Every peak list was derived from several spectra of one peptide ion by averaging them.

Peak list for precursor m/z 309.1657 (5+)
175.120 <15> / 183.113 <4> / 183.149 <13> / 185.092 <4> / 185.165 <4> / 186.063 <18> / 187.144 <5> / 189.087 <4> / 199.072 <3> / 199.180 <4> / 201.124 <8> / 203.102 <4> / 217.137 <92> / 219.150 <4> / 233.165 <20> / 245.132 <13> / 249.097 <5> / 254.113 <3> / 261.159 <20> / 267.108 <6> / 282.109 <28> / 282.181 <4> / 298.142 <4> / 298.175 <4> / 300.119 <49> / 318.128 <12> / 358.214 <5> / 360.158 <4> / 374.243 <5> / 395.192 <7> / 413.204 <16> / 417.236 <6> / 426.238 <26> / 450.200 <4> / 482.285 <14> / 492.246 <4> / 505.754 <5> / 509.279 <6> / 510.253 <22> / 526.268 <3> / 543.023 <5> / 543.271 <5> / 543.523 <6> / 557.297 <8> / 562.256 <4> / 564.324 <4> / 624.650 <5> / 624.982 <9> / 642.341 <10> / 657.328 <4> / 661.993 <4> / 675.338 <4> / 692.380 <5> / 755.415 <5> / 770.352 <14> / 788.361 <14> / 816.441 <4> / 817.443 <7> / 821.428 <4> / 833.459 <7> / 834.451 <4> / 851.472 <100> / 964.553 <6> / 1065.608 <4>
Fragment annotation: y1 +R (175.120), y7 (851.472), y7^2 (426.238), y8 +L (964.553), y9 +T (1065.608), b7 (788.361), y7-H2O (833.459), y7-NH3 (834.451), y7-H2O^2 (417.236), b4-CH4SO (413.204), b7-H2O (770.352), b12-H2O^2 (675.338), int(DTT-H2O) (300.119), int(DTT) (318.128)
ID: M[+15.9949]IDTTLPLTDIHR
Confidence in the match: 0.90
Modified residues: oxidation on M1; Monoisotopic mass: 1540.7919 Da; Explained intensity: 39%; Cleavages seen: 5 of 12; Protein match: Adenosine deaminase (add, P22333); Position in protein: 1-13; Stretches of unproven order: M1-T4, L8-H12

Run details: Sample: Escherichia coli. Fragmentation technique: HCD.